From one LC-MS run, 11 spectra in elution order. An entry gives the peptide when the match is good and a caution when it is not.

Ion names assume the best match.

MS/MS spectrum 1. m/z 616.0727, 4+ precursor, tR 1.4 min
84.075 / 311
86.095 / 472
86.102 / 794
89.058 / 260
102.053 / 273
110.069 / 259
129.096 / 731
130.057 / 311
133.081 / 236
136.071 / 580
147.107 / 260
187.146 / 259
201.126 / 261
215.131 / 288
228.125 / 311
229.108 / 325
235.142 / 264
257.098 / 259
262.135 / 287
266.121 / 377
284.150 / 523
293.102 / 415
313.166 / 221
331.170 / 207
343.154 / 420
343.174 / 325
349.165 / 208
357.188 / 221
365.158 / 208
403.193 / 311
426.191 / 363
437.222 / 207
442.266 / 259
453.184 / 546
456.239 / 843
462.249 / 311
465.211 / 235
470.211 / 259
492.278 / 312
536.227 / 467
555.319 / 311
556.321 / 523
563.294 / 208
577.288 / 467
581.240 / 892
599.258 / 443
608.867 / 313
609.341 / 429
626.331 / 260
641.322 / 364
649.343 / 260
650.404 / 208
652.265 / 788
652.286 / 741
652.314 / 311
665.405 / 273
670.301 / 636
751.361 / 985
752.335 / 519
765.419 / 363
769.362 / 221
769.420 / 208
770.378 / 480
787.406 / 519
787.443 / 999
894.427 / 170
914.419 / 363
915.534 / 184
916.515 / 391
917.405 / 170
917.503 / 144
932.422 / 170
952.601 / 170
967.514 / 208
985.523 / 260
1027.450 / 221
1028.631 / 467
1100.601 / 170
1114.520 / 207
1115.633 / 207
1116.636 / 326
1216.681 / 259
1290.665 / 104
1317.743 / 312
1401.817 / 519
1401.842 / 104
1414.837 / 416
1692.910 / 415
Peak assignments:
262.135 y2 +DK
349.165 y3 +S
577.288 y5 +LD
787.406 y7 +PL
1115.633 y10 +SLK
1216.681 y11 +T
765.419 y14^2+ +EAI
1692.910 y15 +Y
599.258 b4
670.301 b5 +A
769.362 b6 +V
932.422 b7 +Y
769.420 y7-H2O
770.378 y7-NH3
453.184 b3-H2O
581.240 b4-H2O
652.286 b5-H2O
751.361 b6-H2O
752.335 b6-NH3
914.419 b7-H2O
86.095 immonium L/I
110.069 immonium H
Suggested sequence: (+57.02)-EFHQAVYEAITSLKPLLDSDK (0.40); else EFH(+57.02)QAVYEAITSLKPLLDSDK (0.25); else E(+57.02)FHQAVYEAITSLKPLLDSDK (0.05); else none of these (0.30)

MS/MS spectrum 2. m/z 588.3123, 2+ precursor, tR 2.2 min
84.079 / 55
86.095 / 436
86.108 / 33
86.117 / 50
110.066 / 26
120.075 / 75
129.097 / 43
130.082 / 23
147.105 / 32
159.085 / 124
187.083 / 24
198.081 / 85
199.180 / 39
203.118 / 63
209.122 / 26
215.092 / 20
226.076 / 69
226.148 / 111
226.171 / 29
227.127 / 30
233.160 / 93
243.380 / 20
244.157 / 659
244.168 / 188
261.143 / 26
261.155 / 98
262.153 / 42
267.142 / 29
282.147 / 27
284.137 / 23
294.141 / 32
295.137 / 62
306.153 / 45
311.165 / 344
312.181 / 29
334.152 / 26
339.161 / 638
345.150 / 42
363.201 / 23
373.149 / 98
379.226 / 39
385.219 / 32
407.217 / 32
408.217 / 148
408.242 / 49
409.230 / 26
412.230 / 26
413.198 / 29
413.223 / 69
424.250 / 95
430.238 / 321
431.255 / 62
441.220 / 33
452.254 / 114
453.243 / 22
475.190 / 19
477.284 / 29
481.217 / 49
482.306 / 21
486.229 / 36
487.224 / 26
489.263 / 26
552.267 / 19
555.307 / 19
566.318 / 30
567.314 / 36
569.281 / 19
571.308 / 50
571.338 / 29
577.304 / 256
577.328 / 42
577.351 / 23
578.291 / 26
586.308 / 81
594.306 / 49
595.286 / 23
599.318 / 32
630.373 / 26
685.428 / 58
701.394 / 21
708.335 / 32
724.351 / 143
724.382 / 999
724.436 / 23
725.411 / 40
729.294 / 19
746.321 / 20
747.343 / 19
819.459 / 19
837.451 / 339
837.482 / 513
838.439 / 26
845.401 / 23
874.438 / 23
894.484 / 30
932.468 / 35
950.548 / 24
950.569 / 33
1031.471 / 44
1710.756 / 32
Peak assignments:
244.168 y2 +PK
430.238 y3 +W
577.304 y4 +F
724.382 y5 +F
837.451 y6 +L
950.548 y7 +I
339.161 b4
452.254 b5 +L
599.318 b6 +F
932.468 b8 +FW
413.223 y3-NH3
284.137 internal WP
334.152 internal FW
594.306 internal LFFW
84.079 immonium K-NH3
86.095 immonium L/I
Suggested sequence: N(-17.03)GAILFFWPK (0.65); else none of these (0.35)

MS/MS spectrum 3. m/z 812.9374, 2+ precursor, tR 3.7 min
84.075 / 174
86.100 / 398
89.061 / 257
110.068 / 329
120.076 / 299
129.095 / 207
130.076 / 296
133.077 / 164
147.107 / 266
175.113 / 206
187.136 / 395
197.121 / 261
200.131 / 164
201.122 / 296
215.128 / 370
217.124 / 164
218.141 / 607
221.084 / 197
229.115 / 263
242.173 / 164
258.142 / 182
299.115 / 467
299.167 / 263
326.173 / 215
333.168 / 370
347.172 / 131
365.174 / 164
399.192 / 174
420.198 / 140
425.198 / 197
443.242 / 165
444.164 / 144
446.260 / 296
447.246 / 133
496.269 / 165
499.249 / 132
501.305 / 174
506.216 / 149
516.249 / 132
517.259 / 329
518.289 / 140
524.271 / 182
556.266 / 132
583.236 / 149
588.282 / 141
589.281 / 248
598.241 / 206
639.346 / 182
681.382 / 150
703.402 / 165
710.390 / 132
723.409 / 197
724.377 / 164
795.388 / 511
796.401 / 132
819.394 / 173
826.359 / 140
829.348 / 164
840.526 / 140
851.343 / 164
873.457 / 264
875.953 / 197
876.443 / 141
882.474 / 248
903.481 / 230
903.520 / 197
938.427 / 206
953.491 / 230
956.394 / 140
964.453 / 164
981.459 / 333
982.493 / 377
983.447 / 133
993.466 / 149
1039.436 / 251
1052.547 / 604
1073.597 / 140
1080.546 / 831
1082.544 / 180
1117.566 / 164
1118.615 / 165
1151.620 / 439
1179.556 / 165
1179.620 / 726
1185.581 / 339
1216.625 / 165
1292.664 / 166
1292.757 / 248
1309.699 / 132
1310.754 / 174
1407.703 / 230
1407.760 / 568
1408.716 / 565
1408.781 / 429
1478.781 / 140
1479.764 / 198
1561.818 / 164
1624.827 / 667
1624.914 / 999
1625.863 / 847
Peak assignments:
446.260 y4
425.198 b4
524.271 b5 +V
795.388 b7 +RD
981.459 b8 +W
1080.546 b9 +V
1179.620 b10 +V
1407.703 b12 +LD
1478.781 b13 +A
201.122 y2-NH3
964.453 b8-NH3
1052.547 a9
1151.620 a10
Suggested sequence: VN(-17.03)DIVRDWVVLDAK (0.30); else none of these (0.70)

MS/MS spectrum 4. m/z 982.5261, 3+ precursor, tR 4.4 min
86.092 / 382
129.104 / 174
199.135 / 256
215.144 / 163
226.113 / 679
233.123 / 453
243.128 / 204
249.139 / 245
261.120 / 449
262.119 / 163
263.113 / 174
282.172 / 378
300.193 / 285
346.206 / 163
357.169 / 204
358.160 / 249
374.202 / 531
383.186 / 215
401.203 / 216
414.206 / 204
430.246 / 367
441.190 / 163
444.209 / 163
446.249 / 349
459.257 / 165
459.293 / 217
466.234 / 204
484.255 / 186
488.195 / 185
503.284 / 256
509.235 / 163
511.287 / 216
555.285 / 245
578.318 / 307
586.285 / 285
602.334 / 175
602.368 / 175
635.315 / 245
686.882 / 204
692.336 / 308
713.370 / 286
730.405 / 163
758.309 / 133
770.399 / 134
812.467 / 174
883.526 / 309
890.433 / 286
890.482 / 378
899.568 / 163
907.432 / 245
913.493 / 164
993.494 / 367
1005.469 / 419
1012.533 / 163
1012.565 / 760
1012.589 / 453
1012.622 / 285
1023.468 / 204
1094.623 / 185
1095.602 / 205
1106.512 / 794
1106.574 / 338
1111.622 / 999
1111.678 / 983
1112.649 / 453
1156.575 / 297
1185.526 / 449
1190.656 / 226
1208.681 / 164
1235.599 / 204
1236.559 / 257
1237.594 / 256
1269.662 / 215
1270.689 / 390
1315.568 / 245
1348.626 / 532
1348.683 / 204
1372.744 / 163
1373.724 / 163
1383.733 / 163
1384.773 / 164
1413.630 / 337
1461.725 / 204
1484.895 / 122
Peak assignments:
503.284 y5
730.405 y7 +QV
890.433 y8 +C(+57.02)
1005.469 y9 +D
1106.512 y10 +T
1348.626 y12 +LE
1461.725 y13 +I
300.193 b3 +VVT
883.526 b8
1012.565 b9 +E
1111.622 b10 +V
1208.681 b11 +P
129.104 y1-H2O
713.370 y7-NH3
1094.623 b10-NH3
1190.656 b11-H2O
Suggested sequence: VVTLIGK(+57.02)DEVPYLILETDC(+57.02)QVGDIAK (0.20); else VVTLIGKD(+57.02)EVPYLILETDC(+57.02)QVGDIAK (0.10); else none of these (0.70)

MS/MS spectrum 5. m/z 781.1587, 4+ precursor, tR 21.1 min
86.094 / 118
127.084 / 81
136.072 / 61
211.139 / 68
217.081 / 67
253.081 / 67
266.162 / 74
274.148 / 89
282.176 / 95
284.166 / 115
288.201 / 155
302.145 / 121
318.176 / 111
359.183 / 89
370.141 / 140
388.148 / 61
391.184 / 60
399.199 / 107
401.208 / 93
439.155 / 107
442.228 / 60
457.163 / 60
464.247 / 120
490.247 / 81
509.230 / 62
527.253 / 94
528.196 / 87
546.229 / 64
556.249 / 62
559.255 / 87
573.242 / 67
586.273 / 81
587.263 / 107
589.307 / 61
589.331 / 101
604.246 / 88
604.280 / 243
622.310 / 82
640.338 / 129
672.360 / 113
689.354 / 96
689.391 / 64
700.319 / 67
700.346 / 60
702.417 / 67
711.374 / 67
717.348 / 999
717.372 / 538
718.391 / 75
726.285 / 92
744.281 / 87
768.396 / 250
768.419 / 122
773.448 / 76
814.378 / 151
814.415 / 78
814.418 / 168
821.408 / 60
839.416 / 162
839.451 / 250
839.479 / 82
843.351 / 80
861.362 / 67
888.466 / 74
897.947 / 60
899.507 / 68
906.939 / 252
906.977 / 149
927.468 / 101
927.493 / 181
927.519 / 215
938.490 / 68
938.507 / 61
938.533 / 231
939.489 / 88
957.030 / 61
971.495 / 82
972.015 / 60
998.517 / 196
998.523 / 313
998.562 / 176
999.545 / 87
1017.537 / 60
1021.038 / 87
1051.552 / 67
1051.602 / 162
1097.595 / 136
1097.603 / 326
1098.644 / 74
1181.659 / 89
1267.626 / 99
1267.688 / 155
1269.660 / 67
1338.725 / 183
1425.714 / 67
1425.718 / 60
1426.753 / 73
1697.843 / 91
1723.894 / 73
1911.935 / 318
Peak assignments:
284.166 y2 +HK
399.199 y3 +D
527.253 y4 +Q
640.338 y5 +L
711.374 y6 +A
768.396 y7 +G
839.451 y8 +A
938.507 y9 +V
1051.602 y10 +I
1267.688 y12 +SE
1338.725 y13 +A
1425.718 y14 +S
1697.843 y18
1097.595 y23^2+
998.523 y30^3+
266.162 y2-H2O
897.947 y19-NH3^2+
700.319 b6-H2O
86.094 immonium L/I
Suggested sequence: (+57.02)-APYTDLPIAVLVNGGSASASEIVAGALQDHK (0.70); else none of these (0.30)

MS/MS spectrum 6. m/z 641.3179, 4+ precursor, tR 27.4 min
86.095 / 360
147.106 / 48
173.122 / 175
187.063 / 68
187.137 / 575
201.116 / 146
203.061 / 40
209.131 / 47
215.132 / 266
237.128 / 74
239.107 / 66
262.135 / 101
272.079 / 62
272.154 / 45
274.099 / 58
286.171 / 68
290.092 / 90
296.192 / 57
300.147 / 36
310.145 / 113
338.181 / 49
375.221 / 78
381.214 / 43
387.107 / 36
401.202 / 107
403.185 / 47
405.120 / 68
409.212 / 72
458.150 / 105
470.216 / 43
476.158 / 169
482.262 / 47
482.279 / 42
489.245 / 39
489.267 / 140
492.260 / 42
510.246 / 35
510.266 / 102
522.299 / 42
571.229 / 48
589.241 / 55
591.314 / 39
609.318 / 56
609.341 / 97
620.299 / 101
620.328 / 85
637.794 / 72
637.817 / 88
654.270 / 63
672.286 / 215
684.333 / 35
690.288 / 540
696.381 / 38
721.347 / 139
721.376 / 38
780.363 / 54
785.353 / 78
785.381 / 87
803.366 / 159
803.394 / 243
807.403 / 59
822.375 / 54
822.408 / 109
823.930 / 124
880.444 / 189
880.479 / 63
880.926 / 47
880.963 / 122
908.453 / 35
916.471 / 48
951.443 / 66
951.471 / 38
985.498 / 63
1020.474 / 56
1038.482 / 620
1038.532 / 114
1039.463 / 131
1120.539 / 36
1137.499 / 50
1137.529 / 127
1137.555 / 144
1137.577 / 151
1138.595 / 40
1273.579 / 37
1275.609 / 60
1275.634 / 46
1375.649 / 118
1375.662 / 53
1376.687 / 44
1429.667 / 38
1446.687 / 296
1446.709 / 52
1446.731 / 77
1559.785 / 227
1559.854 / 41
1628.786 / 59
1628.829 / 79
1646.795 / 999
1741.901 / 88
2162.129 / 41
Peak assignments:
262.135 y2 +DK
375.221 y3 +L
489.267 y4 +N
620.299 y5 +M
822.408 y15^2+
1137.555 y21^2+
286.171 b3 +TLA
401.202 b4 +D
690.288 b7 +SSD
803.366 b8 +I
916.471 b9 +L
470.216 b5-H2O
672.286 b7-H2O
785.381 b8-H2O
338.181 internal THV
405.120 internal DSSD
86.095 immonium L/I
Suggested sequence: TLADSSDILNIATHVSETAMNLDK via the M+3 peak (0.80); else TLADSSDILN(+0.98)IATHVSETAMNLDK via the M+2 peak (0.05)

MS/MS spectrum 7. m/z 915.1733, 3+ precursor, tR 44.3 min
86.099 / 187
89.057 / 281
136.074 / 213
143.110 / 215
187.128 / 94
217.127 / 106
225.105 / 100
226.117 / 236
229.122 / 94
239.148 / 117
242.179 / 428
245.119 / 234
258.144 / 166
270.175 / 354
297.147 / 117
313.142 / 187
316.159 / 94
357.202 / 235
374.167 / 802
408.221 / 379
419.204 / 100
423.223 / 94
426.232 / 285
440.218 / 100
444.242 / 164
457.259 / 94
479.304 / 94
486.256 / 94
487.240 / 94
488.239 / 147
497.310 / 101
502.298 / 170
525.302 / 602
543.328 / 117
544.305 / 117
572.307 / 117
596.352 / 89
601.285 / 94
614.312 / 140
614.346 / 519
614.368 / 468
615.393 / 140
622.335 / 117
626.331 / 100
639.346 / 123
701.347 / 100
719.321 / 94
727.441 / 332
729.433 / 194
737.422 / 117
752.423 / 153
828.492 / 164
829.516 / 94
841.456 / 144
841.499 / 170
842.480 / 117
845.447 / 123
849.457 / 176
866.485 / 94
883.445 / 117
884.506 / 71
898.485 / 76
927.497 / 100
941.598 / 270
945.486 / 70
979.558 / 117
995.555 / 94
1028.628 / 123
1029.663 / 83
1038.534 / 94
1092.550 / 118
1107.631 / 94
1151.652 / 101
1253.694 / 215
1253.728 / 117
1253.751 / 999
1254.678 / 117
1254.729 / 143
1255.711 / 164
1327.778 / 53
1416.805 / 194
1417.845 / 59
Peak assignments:
502.298 y4
615.393 y5 +L
729.433 y6 +N
828.492 y7 +V
941.598 y8 +L
1028.628 y9 +S
1253.728 y11 +PQ
1416.805 y12 +Y
444.242 b4
543.328 b5 +V
614.346 b6 +A
727.441 b7 +L
841.499 b8 +N
258.144 y2-NH3
426.232 b4-H2O
525.302 b5-H2O
596.352 b6-H2O
639.346 internal PQSLVN
86.099 immonium L/I
136.074 immonium Y
1254.729 y11 iso1
Suggested sequence: (+57.02)-LVSSVALNPFELYPQSLVNLNIQK (0.40); else none of these (0.60)

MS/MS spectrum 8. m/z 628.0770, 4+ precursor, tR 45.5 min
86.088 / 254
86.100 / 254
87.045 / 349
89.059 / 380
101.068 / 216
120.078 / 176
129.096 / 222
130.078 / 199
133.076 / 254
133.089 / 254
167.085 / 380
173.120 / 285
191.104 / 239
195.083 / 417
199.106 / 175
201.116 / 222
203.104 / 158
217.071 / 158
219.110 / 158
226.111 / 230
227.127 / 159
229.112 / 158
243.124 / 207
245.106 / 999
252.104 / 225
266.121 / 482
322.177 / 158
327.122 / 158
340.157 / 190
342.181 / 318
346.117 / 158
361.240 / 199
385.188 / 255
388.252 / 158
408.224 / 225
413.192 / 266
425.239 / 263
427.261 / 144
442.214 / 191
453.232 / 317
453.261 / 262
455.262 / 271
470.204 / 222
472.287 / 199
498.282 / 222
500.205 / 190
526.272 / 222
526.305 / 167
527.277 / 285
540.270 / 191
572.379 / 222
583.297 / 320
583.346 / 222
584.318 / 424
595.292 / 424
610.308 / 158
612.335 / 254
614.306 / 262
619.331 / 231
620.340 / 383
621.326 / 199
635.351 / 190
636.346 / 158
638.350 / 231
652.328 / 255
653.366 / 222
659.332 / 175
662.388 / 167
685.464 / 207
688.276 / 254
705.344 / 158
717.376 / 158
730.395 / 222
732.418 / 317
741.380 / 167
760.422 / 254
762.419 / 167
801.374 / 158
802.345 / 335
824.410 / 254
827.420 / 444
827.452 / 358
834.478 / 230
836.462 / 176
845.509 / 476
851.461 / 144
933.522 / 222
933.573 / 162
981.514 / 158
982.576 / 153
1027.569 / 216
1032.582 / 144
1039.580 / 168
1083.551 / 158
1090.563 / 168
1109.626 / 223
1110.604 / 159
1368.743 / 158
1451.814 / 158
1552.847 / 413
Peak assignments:
361.240 y3 +TLK
619.331 y5 +EE
732.418 y6 +L
845.509 y7 +L
1039.580 y8 +H(+57.02)
1110.604 y9 +A
1451.814 y12 +EVI
1552.847 y13 +T
266.121 b3 +GHA
413.192 b4 +F
526.272 b5 +L
741.380 b7 +SQ
653.366 y11-NH3^2+
595.292 b6-H2O
824.410 b8-H2O
498.282 a5
120.078 immonium F
Suggested sequence: GHAFLSQTDTEVIAH(+57.02)LLEETLK (0.75); else none of these (0.25)

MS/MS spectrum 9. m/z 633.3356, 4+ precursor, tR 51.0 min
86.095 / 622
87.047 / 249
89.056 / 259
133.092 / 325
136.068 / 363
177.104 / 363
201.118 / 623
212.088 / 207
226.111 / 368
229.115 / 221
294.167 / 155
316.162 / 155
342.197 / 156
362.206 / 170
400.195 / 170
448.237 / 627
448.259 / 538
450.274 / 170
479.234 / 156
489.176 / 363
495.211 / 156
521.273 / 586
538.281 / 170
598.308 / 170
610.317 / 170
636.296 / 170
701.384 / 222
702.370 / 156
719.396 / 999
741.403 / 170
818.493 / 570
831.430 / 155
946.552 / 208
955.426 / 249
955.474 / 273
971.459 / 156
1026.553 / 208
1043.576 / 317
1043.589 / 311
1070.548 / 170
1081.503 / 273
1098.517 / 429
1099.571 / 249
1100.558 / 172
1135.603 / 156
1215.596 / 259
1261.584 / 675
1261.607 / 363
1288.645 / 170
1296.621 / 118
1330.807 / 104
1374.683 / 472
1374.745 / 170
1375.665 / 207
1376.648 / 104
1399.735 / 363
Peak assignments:
448.259 y4
719.396 y7 +GTL
818.493 y8 +V
946.552 y9 +Q
1043.589 y10 +P
1098.517 b8
1261.584 b9 +Y
1374.683 b10 +L
701.384 y7-H2O
702.370 y7-NH3
1026.553 y10-NH3
1081.503 b8-NH3
86.095 immonium L/I
Suggested sequence: NWMIH(+57.02)PYVYLIPQVGTLPGFK (0.15); else (+57.02)-NWMIHPYVYLIPQVGTLPGFK (0.10); else NWM(+57.02)IHPYVYLIPQVGTLPGFK (0.05); else none of these (0.70)

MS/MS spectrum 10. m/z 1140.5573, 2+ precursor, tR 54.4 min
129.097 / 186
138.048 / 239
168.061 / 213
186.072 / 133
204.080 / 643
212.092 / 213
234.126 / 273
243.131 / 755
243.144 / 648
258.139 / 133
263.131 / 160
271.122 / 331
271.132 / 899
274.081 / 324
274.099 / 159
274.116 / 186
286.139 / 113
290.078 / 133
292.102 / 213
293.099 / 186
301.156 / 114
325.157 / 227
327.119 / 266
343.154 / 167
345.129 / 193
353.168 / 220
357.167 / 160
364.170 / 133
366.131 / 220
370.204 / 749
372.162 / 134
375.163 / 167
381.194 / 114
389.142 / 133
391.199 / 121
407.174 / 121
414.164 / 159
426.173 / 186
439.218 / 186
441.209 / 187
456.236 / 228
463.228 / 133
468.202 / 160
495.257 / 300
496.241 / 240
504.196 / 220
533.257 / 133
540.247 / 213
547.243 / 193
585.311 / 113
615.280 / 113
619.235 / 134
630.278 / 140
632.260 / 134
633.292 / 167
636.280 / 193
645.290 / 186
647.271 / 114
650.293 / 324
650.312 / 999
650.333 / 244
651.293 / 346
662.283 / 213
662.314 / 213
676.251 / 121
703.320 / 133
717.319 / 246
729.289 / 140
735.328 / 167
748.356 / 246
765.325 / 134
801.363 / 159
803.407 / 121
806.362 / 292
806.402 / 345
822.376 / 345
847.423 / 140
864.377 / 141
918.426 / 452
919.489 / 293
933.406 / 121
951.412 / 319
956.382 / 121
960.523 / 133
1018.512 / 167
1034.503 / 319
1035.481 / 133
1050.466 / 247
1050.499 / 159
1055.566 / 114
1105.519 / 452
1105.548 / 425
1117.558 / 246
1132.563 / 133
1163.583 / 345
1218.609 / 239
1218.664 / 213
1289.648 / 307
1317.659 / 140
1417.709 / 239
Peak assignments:
439.218 y3 +YEK
650.312 y5 +PN
822.376 y7 +GD
951.412 y8 +E
1050.466 y9 +V
370.204 b3 +(+57.02)-NVV
662.314 b5 +YE
1117.558 b9
633.292 y5-NH3
933.406 y8-H2O
645.290 b5-NH3
243.144 a2
Suggested sequence: (+57.02)-NVVYEIENVLVEGDPNYEK (0.40); else none of these (0.60)

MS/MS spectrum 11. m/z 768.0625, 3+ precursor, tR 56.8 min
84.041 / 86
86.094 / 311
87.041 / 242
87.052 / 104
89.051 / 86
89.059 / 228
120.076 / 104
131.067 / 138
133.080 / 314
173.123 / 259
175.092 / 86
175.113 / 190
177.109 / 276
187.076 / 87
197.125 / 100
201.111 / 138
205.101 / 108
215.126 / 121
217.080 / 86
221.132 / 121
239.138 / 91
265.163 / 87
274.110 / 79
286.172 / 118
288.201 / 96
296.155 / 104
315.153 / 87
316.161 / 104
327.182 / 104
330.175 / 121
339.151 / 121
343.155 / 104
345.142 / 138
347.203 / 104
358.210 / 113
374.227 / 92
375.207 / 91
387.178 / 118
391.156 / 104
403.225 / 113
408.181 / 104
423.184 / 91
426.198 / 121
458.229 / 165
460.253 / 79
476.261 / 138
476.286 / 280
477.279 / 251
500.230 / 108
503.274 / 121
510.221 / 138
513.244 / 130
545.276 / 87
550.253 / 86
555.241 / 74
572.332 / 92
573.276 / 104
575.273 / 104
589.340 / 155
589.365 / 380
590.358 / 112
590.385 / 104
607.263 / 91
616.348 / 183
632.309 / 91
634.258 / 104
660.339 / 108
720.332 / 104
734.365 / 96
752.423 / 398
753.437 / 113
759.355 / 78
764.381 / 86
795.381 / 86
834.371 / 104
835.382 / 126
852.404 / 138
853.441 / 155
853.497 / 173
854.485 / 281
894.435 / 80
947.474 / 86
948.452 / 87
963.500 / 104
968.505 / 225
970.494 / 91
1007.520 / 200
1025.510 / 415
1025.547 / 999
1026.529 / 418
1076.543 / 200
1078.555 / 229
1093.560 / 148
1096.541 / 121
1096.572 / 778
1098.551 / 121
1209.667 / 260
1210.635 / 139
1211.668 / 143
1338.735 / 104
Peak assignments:
288.201 y2 +LR
476.286 y4 +ST
589.365 y5 +I
752.423 y6 +Y
968.505 y8 +DT
1025.510 y9 +G
1096.572 y10 +A
1209.667 y11 +L
795.381 b8
852.404 b9 +G
572.332 y5-NH3
1007.520 y9-H2O
1078.555 y10-H2O
660.339 y12-H2O^2+
426.198 b5-H2O
573.276 b6-H2O
720.332 b7-H2O
834.371 b9-H2O
947.474 b10-H2O
948.452 b10-NH3
345.142 internal AGDT
375.207 internal FGGI
86.094 immonium L/I
Suggested sequence: SLN(+0.98)AGFFGGIQLAGDTYISTLR (0.80); else none of these (0.20)

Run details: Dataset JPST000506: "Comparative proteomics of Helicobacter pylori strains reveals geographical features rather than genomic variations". Proteins were cut into peptides with trypsin.